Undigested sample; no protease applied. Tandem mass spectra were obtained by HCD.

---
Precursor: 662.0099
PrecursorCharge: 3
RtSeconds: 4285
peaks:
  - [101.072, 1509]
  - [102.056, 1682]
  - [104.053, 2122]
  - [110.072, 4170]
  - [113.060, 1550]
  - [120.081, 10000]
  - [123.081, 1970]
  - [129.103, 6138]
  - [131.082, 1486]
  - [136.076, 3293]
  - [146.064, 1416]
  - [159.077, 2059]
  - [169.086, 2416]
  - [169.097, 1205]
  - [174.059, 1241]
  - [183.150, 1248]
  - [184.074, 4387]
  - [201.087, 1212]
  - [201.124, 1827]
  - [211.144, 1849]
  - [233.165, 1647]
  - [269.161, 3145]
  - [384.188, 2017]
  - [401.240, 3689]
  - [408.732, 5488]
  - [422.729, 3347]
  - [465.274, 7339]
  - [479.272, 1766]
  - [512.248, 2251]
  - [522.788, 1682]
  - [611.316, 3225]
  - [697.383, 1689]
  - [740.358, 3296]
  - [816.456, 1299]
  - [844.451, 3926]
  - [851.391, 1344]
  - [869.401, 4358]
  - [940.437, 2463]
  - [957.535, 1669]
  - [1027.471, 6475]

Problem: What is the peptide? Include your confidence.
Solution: (+42.01)-MKRAPAFLSAEEVQDHL, 99%

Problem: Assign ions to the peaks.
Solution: 101.072 Imm-Q | 102.056 Imm-E | 104.053 Imm-M | 110.072 Imm-H | 120.081 Imm-F | 131.082 int. SA-CO | 146.064 a1 | 159.077 int. SA | 169.097 int. AP | 174.059 b1 | 201.087 int. AE | 201.124 int. LS | 269.161 y2 | 384.188 y3 | 422.729 b7²⁺ | 479.272 b8²⁺ | 512.248 y4 | 522.788 b9²⁺ | 611.316 y5 | 697.383 b6 | 740.358 y6 | 816.456 a7 | 844.451 b7 | 851.391 y7-H2O | 869.401 y7 | 940.437 y8 | 957.535 b8 | 1027.471 y9

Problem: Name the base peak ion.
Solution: Ion Imm-F is the peak at m/z 120.081: the immonium ion of phenylalanine.

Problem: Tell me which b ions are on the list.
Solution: b1, b6, b7, b8 and b9.

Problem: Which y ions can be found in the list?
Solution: y2, y3, y4, y5, y6, y7, y8 and y9.

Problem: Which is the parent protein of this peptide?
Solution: Ketimine reductase mu-crystallin (Crym, O54983), residues 1 to 17.